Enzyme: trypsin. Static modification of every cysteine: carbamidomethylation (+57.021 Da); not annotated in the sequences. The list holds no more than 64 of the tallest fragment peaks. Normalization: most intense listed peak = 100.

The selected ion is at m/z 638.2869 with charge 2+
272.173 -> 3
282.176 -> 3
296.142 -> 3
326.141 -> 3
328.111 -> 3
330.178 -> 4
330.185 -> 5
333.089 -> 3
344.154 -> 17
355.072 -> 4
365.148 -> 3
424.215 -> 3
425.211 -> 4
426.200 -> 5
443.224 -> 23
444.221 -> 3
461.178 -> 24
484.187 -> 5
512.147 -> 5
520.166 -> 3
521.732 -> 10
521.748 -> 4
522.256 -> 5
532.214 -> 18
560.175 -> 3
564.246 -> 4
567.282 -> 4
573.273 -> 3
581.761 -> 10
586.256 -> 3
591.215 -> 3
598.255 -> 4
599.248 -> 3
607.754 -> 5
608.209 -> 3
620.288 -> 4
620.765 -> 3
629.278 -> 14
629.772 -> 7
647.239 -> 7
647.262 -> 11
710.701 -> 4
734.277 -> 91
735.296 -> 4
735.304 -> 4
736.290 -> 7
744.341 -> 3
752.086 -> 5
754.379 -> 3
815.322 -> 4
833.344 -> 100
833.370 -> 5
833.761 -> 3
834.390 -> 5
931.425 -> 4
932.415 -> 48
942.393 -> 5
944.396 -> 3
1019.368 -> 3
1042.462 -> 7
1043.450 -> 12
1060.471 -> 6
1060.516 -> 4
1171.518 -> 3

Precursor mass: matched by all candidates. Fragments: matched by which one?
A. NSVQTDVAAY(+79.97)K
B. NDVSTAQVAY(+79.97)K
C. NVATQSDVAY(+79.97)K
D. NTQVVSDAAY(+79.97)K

The answer is D. For the b and y ions, the match counts are 3 for A, 1 for B, 1 for C and 10 for D.

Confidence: very high
Labelled peaks:
461.178	y3
532.214	y4
647.239	y5
734.277	y6
833.344	y7
932.415	y8
1060.471	y9
344.154	b3
443.224	b4
744.341	b7
815.322	y7-H2O
1042.462	y9-H2O
1043.450	y9-NH3
521.732	y9-H2O++
326.141	b3-H2O
425.211	b4-H2O
426.200	b4-NH3
629.278	precursor-H2O++
629.772	precursor-NH3++